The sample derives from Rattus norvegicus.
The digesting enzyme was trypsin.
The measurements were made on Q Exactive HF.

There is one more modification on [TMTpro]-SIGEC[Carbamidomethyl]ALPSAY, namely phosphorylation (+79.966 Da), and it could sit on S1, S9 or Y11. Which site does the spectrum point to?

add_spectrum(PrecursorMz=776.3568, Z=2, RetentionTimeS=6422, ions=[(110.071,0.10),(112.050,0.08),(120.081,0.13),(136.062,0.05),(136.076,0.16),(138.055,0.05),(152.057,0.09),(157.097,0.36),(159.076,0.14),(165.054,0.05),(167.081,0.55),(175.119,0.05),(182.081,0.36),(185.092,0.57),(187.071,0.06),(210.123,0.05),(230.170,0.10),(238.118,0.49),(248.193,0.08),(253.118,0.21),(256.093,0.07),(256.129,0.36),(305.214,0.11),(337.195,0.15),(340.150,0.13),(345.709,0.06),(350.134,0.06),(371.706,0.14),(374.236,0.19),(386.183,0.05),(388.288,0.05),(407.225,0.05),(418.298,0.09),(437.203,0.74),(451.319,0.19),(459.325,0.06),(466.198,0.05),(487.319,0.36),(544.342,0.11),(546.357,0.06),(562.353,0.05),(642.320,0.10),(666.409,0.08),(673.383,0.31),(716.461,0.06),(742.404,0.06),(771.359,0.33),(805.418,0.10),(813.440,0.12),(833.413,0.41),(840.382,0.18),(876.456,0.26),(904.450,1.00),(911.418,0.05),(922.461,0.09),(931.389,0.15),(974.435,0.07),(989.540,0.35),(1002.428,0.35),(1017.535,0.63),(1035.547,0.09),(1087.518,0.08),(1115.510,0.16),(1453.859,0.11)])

y4 at 437.203, b4 at 771.359 and b6 at 1002.428 can be matched with the modification on S1, but not with it on S9. Modification at S1 explains y1 at 182.081, y4 at 437.203 and b6 at 1002.428; modification at Y11 does not. Site: S1. Peptide: [TMTpro]-S[Phospho]IGEC[Carbamidomethyl]ALPSAY.

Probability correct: 0.99
Matched peaks: 136.076 [immonium Y]; 157.097 [internal-PS-CO]; 159.076 [internal-SA]; 167.081 [internal-PS-H2O]; 182.081 [y1]; 185.092 [internal-PS]; 187.071 [internal-GE]; 238.118 [internal-PSA-H2O]; 253.118 [y2]; 256.129 [internal-PSA]; 305.214 [tag ion]; 340.150 [y3]; 437.203 [y4]; 487.319 [b2-H3PO4]; 544.342 [b3-H3PO4]; 642.320 [b3]; 673.383 [b4-H3PO4]; 771.359 [b4]; 833.413 [b5-H3PO4]; 904.450 [b6-H3PO4]; 931.389 [b5]; 974.435 [a6]; 1002.428 [b6]; 1017.535 [b7-H3PO4]; 1087.518 [a7]; 1115.510 [b7]